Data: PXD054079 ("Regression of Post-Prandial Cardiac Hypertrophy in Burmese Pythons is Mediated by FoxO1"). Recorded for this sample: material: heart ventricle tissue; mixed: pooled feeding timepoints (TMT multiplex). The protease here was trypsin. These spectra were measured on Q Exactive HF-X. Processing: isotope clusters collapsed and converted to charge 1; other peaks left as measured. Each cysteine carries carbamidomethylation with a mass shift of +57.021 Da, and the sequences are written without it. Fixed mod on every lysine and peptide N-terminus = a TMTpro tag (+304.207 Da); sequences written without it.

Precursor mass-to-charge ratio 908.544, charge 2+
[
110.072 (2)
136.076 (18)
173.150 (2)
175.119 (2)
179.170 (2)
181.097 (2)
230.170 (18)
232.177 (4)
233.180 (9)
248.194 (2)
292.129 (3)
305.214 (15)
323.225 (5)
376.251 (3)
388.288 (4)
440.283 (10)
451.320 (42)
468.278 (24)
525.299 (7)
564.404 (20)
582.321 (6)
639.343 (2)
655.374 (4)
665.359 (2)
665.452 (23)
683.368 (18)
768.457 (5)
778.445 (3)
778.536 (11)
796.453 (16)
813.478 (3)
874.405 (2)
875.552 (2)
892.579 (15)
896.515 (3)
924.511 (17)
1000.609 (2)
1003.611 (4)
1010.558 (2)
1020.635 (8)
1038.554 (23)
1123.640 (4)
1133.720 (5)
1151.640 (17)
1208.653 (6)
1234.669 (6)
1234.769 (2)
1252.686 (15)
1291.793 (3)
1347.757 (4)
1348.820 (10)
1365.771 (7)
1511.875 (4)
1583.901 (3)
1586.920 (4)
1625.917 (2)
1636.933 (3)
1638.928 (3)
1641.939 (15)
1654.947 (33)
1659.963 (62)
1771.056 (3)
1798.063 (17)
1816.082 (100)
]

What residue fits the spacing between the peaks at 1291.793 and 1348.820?
The gap is 57.027, which matches glycine (G), residue mass 57.021.

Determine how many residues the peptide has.
11 residues in total.

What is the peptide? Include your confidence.
YGGTLQNLTLK (99%)

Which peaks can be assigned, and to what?
ion	m/z
imm. Y	136.076
cleaved tag	305.214
a1	440.283
y1	451.320
b1	468.278
b2	525.299
y2	564.404
b3	582.321
a4	655.374
b4-H2O	665.359
y3	665.452
b4	683.368
a5	768.457
b5-H2O	778.445
y4	778.536
b5	796.453
y5-NH3	875.552
y5	892.579
a6	896.515
b6	924.511
y6-NH3	1003.611
a7	1010.558
y6	1020.635
b7	1038.554
a8	1123.640
y7	1133.720
b8	1151.640
b9-H2O	1234.669
y8	1234.769
b9	1252.686
y9	1291.793
b10-H2O	1347.757
y10	1348.820
b10	1365.771
precursor	1816.082

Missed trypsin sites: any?
None present.

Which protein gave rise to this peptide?
AP-2 complex subunit alpha (LOC103060788, A0A9F2W790), residues 773 to 783.

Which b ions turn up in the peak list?
b1, b2, b3, b4, b5, b6, b7, b8, b9 and b10.